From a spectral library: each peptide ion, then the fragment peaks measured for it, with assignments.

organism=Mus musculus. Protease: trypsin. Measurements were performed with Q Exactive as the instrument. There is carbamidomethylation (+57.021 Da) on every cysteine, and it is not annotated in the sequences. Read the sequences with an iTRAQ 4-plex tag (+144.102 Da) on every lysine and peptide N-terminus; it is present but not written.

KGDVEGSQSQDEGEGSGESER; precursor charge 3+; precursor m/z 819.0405
295.181 [100] "b3++"
589.356 [90] "b3+"
721.311 [87] "y7+"
907.375 [79] "y9+"
101.071 [50] "Q immonium"
175.119 [49] "y1+"
1036.417 [47] "y10+"
437.747 [44] "b6++"
409.237 [41] "b5++"
1151.445 [37] "y11+"
943.509 [36] "b7-H2O+"
391.193 [32] "y3+"
472.259 [32] "b7-H2O++"
489.777 [31]
545.293 [30] "b8++"
577.258 [27] "y5+"
216.098 [26] "int SQ"
536.287 [26] "b8-H2O++"
481.264 [26] "b7++"
688.425 [24] "b4+"
874.487 [22] "b6+"
480.772 [21]
664.290 [21] "y6+"
850.352 [19] "y8+"
1018.407 [18] "y10-H2O+"
187.071 [18] "int EG"
579.803 [17] "b9-H2O++"
961.520 [16] "b7+"
467.267 [16]
588.811 [16] "b9++"
199.071 [16]
198.087 [15] "int SQ-H2O"
1366.537 [14] "y13+"
105.066 [14]
1089.579 [13] "b8+"
710.352 [13] "b11++"
331.125 [13] "int SQD"
102.055 [13] "E immonium"
344.715 [12] "b4++"
181.061 [12]
Probability correct: 99%

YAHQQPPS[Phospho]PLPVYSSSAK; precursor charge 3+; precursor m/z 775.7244
169.134 [100] "int PV-CO"
772.386 [100] "b5+"
786.411 [87] "y6+"
291.215 [77] "y1+"
982.532 [77] "y8+"
197.129 [59] "int PV"
623.348 [58] "y5+"
264.134 [53]
644.328 [51] "b4+"
386.697 [48] "b5++"
449.285 [45] "y3+"
536.316 [41] "y4+"
362.252 [36] "y2+"
516.269 [35] "b3+"
518.261 [34] "b8-H3PO4++"
167.082 [31]
110.072 [31] "H immonium"
544.251 [29]
362.112 [27] "int PPS[Phospho]"
488.274 [26] "a3+"
443.273 [25]
661.353 [24]
280.165 [23]
183.149 [22] "int PL-CO"
136.076 [21] "Y immonium"
145.109 [21] "cleaved tag"
252.171 [20]
542.343 [19]
446.277 [18]
533.297 [18]
469.733 [18]
885.480 [17] "y7+"
552.789 [17]
474.271 [17]
101.071 [16] "Q immonium"
139.087 [16]
195.076 [15]
710.394 [15]
175.119 [15]
211.144 [14] "int PL"
Probability correct: 99%

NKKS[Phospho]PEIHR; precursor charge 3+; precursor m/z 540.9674
508.311 [100] "precursor-H3PO4+++"
175.119 [82] "y1+"
436.788 [63] "b4-H3PO4++"
110.072 [48] "H immonium"
514.315 [43]
651.357 [39] "y5+"
689.912 [35]
549.836 [25] "b6-H3PO4++"
704.411 [19]
388.279 [18]
425.262 [17] "y3+"
507.978 [16]
558.841 [12]
112.087 [12] "R-NH3 immonium"
402.278 [11] "b3++"
703.908 [11]
698.917 [11]
502.638 [9]
158.092 [9] "y1-NH3+"
606.378 [9] "b7-H3PO4++"
312.178 [8] "y2+"
252.145 [8]
436.288 [8]
535.839 [8]
720.378 [8] "y6-H3PO4+"
592.380 [7]
513.981 [7]
145.108 [7] "cleaved tag"
502.308 [7]
295.151 [7] "y2-NH3+"
488.301 [7]
681.400 [6]
660.910 [6]
483.269 [6]
728.466 [6]
157.108 [6] "y1-H2O+"
145.113 [5]
615.382 [5]
435.787 [5]
659.446 [4]
Probability correct: 99%

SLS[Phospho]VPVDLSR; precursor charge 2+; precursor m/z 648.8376
375.235 [100] "y3+"
686.383 [100] "y6+"
1054.589 [76]
414.247 [69] "b3-H3PO4+"
175.119 [69] "y1+"
513.315 [44] "b4-H3PO4+"
232.140 [43] "b1+"
599.849 [42] "precursor-H3PO4++"
312.155 [40] "int PVD"
145.109 [38] "cleaved tag"
967.558 [30] "y9-H3PO4+"
854.474 [30] "y8-H3PO4+"
291.215 [27]
485.320 [26]
785.449 [19] "y7+"
158.092 [17] "y1-NH3+"
204.145 [16] "a1+"
110.072 [15]
345.225 [15] "b2+"
245.125 [14] "y2-NH3+"
824.463 [14] "b7-H3PO4+"
669.357 [13] "y6-NH3+"
262.151 [13] "y2+"
559.303 [12]
362.252 [11]
1036.579 [11]
120.081 [10]
167.082 [10]
169.134 [10]
155.082 [10]
136.076 [9]
101.071 [9]
112.087 [9] "R-NH3 immonium"
145.114 [9]
397.244 [9]
425.240 [9] "int PVDL"
608.855 [8]
1072.599 [5]
357.224 [5] "y3-H2O+"
864.440 [5]
Probability correct: 99%